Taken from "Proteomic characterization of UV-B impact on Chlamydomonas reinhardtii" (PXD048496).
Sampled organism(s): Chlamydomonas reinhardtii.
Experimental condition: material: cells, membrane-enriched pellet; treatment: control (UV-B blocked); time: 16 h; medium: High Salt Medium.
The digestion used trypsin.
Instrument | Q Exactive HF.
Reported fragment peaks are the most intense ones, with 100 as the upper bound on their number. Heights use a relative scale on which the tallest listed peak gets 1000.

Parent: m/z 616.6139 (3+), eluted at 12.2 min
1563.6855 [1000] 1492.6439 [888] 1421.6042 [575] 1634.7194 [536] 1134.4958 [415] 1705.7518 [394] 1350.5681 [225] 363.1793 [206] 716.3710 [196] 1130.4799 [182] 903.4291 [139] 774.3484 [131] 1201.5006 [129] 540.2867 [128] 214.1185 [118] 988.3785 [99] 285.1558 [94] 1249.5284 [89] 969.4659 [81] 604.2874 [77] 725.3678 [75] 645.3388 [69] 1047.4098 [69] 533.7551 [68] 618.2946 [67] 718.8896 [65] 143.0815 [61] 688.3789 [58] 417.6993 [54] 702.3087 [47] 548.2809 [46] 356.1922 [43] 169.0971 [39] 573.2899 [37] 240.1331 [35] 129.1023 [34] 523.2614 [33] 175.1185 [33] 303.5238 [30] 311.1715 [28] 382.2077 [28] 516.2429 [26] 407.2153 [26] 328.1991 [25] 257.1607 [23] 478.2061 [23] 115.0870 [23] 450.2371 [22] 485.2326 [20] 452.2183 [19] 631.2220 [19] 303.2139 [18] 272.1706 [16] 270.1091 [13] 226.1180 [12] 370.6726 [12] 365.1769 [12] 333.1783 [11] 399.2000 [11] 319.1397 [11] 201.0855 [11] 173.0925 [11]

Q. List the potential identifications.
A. AAAAAAATDANDRAEDMGR
Conf.: very strong, 99%

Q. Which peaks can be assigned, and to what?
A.
  1563.6855 y(15)
  1492.6439 y(14)
  1421.6042 y(13)
  1634.7194 y(16)
  1134.4958 y(10)
  1705.7518 y(17)
  1350.5681 y(12)
  363.1793 y(3)
  214.1185 b(3)
  285.1558 b(4)
  1249.5284 y(11)
  143.0815 b(2)
  417.6993 y(7)++
  702.3087 y(13)-H2O++
  356.1922 b(5)
  175.1185 y(1)
  328.1991 a(5)
  257.1607 a(4)
  478.2061 y(4)
  115.0870 a(2)
  201.0855 int(AE)
  173.0925 int(AT)

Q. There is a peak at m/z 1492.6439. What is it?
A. Assignment for m/z 1492.6439: y(14), i.e. the last 14 residues (AATDANDRAEDMGR), charge 1+.